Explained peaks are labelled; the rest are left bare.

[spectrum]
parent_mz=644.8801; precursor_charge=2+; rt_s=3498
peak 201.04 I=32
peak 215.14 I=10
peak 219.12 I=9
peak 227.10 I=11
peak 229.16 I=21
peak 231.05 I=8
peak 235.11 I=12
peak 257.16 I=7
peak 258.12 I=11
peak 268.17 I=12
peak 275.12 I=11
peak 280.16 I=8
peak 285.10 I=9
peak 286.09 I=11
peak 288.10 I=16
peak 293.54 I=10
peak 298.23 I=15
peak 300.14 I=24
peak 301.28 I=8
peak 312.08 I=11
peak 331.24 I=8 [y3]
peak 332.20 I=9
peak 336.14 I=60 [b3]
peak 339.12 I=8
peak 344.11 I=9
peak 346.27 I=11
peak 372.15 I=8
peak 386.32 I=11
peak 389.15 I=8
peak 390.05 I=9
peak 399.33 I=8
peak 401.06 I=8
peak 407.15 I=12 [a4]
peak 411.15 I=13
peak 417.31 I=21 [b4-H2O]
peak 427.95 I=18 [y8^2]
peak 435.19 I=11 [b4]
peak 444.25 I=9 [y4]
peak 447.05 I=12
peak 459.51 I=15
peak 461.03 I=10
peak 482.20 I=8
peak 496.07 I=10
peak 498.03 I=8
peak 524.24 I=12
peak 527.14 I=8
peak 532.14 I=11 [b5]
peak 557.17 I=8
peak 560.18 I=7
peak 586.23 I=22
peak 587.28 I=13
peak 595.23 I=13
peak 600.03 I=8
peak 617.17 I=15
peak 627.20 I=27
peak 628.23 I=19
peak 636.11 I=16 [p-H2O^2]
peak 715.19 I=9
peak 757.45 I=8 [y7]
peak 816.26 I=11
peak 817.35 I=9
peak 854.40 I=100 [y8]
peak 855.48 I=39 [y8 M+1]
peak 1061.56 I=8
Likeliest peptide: GDYVPSLLLALK
Probability: 0.99
Mods: none | Precursor mass error: +1.4 ppm | Share of listed intensity explained: 34% | Bond coverage: 5 of 11 | Taxon: Bacillus subtilis | Order not fixed by the main ion series: G1-Y3, S6-L8, A10-K12

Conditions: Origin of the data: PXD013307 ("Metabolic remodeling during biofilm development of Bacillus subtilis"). The sample comes from Bacillus subtilis subsp. subtilis NCIB 3610 = ATCC 6051 = DSM 10. Experimental condition: strain: NCIB 3610; material: pellicle biofilm cells; time: 32 h. Peptides were produced with trypsin as the protease. Precursor fragmentation: HCD. Fragment masses are of low resolution, good to about 0.5 m/z.